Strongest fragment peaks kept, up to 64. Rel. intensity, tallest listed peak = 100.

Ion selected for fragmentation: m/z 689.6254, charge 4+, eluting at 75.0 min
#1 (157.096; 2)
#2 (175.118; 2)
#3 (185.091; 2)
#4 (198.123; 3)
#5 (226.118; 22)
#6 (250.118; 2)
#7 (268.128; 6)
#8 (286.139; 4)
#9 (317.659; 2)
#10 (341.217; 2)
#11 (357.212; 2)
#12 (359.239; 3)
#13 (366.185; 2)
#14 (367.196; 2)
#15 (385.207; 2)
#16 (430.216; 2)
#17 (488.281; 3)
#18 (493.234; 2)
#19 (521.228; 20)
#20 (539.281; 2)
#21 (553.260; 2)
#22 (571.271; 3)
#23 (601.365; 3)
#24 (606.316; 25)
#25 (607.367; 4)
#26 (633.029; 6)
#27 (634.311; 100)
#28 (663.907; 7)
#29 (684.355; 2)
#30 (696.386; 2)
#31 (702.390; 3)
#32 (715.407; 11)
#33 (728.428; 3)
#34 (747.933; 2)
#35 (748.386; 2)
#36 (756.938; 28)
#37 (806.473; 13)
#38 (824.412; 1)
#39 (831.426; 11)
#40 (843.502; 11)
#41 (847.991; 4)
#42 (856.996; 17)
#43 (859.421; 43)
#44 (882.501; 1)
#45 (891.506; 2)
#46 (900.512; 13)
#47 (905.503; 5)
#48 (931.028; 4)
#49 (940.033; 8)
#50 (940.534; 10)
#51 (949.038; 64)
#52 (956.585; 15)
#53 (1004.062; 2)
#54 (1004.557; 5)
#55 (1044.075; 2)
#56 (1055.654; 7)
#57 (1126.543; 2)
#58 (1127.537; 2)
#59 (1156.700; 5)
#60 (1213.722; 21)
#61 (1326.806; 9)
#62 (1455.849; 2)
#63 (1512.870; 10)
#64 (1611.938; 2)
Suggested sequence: RFC(+57.02)GLPQPSTVGELGTVLKNLELAR [near certain]
Modified residues: carbamidomethylation on C3
Elemental formula: C121H203N35O36S
Mass error: -4.6 ppm
Matched intensity: 94%
Cleavages seen: 20 of 24
Precursor neutral mass: 2754.472 Da
Annotated peaks: VG internal at 157.096, y1 at 175.118, PS internal at 185.091, PQ-CO internal at 198.123, PQ internal at 226.118, PST-H2O internal at 268.128, PST internal at 286.139, b5++ at 317.659, y3 at 359.239, b6++ at 366.185, PSTV internal at 385.207, b7++ at 430.216, y4 at 488.281, a4 at 493.234, b4 at 521.228, PSTVGE internal at 571.271, y5 at 601.365, a5 at 606.316, y11++ at 607.367, y18+++ at 633.029, b5 at 634.311, y12++ at 663.907, y6 at 715.407, y13++ at 728.428, y14-H2O++ at 747.933, y14++ at 756.938, y15++ at 806.473, a7 at 831.426, y7 at 843.502, y16-H2O++ at 847.991, y16++ at 856.996, b7 at 859.421, y17-H2O++ at 891.506, y17++ at 900.512, y18-H2O++ at 940.033, y18-NH3++ at 940.534, y18++ at 949.038, y8 at 956.585, y19-H2O++ at 1004.062, y19-NH3++ at 1004.557, y9 at 1055.654, b10-H2O at 1126.543, b10-H2O 13C at 1127.537, y10 at 1156.700, y11 at 1213.722, y12 at 1326.806, y13 at 1455.849, y14 at 1512.870, y15 at 1611.938

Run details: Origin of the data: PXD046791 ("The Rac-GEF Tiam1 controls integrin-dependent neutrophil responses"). Sample species: Mus musculus. Conditions of this sample: material: neutrophils; treatment: fMLP; bait GST-Rac1-G15A; extract: GST-Rac1-G15A pull-down, high-pH reversed-phase fractions. Digested with trypsin. Mass spectrometer: Orbitrap Fusion Lumos. Fragmentation method: HCD.